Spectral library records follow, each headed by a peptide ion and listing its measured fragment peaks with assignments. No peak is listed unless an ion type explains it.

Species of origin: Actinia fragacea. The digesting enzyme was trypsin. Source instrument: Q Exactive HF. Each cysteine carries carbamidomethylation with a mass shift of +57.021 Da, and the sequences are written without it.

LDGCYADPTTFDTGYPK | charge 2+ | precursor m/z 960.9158
    peak 133.043 142 (imm. C(cam))
    peak 136.075 217 (imm. Y)
    peak 201.123 76 (a2)
    peak 218.059 155 (int. GC)
    peak 229.118 211 (b2)
    peak 244.165 484 (y2)
    peak 286.139 112 (b3)
    peak 333.086 191 (int. DGC)
    peak 381.122 107 (int. GCY)
    peak 407.228 66 (y3)
    peak 418.175 104 (a4)
    peak 446.170 143 (b4)
    peak 464.249 84 (y4)
    peak 562.250 121 (int. PTTFD)
    peak 565.297 226 (y5)
    peak 680.326 64 (y6)
    peak 795.293 72 (b7)
    peak 827.391 64 (y7)
    peak 1108.526 61 (y10-H2O)
    peak 1126.538 999 (y10)
    peak 1241.565 271 (y11)
    peak 1312.601 303 (y12)
    peak 1475.658 197 (y13)
How sure: 0.99

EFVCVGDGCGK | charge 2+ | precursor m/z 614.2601
    peak 102.055 127 (a1)
    peak 120.081 999 (imm. F)
    peak 129.102 299 (y1-H2O)
    peak 130.086 78 (y1-NH3)
    peak 133.043 406 (imm. C(cam))
    peak 147.113 164 (y1)
    peak 204.134 147 (y2)
    peak 232.111 243 (int. VC-CO)
    peak 249.123 700 (a2)
    peak 259.107 146 (b2-H2O)
    peak 260.106 208 (int. VC)
    peak 277.117 472 (b2)
    peak 358.173 86 (b3-H2O)
    peak 376.184 73 (b3)
    peak 421.185 353 (y4)
    peak 593.233 958 (y6)
    peak 692.301 511 (b6)
    peak 835.302 87 (y8-NH3)
    peak 852.332 610 (y8)
    peak 951.400 247 (y9)
How sure: 0.99

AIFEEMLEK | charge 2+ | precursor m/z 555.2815
    peak 102.055 23 (imm. E)
    peak 120.081 409 (imm. F)
    peak 129.102 76 (y1-H2O)
    peak 130.086 51 (y1-NH3)
    peak 147.112 114 (y1)
    peak 157.133 999 (a2)
    peak 185.128 280 (b2)
    peak 243.134 23 (int. LE)
    peak 249.123 119 (int. FE-CO)
    peak 258.144 74 (y2-H2O)
    peak 276.155 76 (y2)
    peak 277.117 121 (int. FE)
    peak 374.173 42 (int. EML)
    peak 389.239 111 (y3)
    peak 390.131 46 (int. EEM)
    peak 406.160 169 (int. FEE)
    peak 463.221 38 (y7++)
    peak 503.217 23 (int. EEML)
    peak 511.253 22 (y8-NH3++)
    peak 520.279 95 (y4)
    peak 537.199 73 (int. FEEM)
    peak 631.309 41 (y5-H2O)
    peak 649.321 211 (y5)
    peak 760.352 53 (y6-H2O)
    peak 778.362 222 (y6)
    peak 925.431 646 (y7)
How sure: 0.99

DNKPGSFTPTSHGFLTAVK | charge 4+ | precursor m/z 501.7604
    peak 110.071 172 (imm. H)
    peak 120.081 999 (imm. F)
    peak 129.102 556 (y1-H2O)
    peak 130.086 297 (y1-NH3)
    peak 143.118 92 (int. AV-CO)
    peak 147.112 442 (y1)
    peak 171.112 228 (int. AV)
    peak 181.096 99 (int. TP-H2O)
    peak 199.107 138 (int. TP)
    peak 235.107 223 (int. SF)
    peak 246.180 122 (y2)
    peak 386.546 134 (y11+++)
    peak 436.751 144 (y8++)
    peak 480.266 150 (y9++)
    peak 530.791 142 (y10++)
    peak 579.316 570 (y11++)
    peak 581.267 82 (b6-H2O)
    peak 599.275 102 (b6)
    peak 629.838 80 (y12++)
    peak 735.437 241 (y7)
    peak 746.345 119 (b7)
    peak 872.496 105 (y8)
    peak 959.529 113 (y9)
How sure: 0.99